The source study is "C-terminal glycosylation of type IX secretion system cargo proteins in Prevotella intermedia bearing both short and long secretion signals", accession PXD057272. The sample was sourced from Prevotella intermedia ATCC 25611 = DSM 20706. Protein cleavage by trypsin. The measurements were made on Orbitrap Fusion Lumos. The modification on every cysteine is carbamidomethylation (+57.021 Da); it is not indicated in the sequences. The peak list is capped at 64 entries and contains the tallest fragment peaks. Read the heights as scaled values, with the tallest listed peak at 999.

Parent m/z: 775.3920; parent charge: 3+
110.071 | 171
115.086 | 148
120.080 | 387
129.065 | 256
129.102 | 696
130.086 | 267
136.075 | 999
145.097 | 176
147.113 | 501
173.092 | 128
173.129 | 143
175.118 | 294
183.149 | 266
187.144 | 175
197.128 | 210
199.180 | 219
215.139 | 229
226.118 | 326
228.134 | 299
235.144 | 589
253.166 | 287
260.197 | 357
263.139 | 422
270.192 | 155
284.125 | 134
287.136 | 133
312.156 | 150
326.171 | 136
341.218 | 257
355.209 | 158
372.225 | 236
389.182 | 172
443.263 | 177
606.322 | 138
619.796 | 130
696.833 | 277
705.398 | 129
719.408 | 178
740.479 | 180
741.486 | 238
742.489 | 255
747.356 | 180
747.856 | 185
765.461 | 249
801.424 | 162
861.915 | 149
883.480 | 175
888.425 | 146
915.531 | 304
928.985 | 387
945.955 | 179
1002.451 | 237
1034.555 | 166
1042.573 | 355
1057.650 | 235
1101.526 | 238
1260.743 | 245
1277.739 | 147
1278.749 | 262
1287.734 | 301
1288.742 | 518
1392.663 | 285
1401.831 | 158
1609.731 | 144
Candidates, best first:
* YVLNLIDTPGHVDFSYEVSR, 90%
Modifications: none
Elemental formula: C106H158N26O33
Calculated monoisotopic mass: 2323.1485 Da
Intensity explained: 29%
Cleavages seen: 7 of 19
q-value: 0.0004
Source protein: Elongation factor 4 (lepA, A0A2D3L8F6)
Location: 68-87
Precursor neutral mass: 2323.154 Da
Peak annotations: immonium Y 136.08 | a2+ 235.14 | b2+ 263.14 | immonium F 120.08 | y1+ 175.12 | y12+ 1392.66 | y12++ 696.83 | internal-LNL 341.22 | y9+ 1101.53 | y8+ 1002.45 | y13++ M+1 747.86 | y13++ 747.36 | immonium H 110.07 | y10++ 619.80
Further peaks fit a co-eluting peptide: TANAETETFTTILQFDAIHAK (3+), giving y1+ 147.11 | b2+ 173.09 | b3+ 287.14 | y3+ 355.21 | y7+ 801.42 | y9+ 1042.57